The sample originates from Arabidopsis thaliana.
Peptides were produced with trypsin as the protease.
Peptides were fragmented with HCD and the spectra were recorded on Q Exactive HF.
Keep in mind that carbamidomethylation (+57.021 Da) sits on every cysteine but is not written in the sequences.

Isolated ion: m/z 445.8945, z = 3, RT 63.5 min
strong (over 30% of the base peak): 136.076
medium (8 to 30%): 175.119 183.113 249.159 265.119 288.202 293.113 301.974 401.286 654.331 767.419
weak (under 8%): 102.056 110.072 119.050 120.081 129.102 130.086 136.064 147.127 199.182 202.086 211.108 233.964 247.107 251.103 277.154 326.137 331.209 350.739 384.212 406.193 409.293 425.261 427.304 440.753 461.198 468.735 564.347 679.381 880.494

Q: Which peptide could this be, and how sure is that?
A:
1. YEYILNDHIR - 0.99

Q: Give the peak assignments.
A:
- 136.076: imm(Y)
- 265.119: a(2)
- 767.419: y(6)
- 249.159: internal YI-CO
- 175.119: y(1)
- 288.202: y(2)
- 654.331: y(5)
- 293.113: b(2)
- 425.261: y(3)
- 277.154: internal YI
- 110.072: imm(H)
- 440.753: y(7)++
- 102.056: imm(E)
- 880.494: y(7)
- 384.212: y(6)++
- 406.193: internal EYI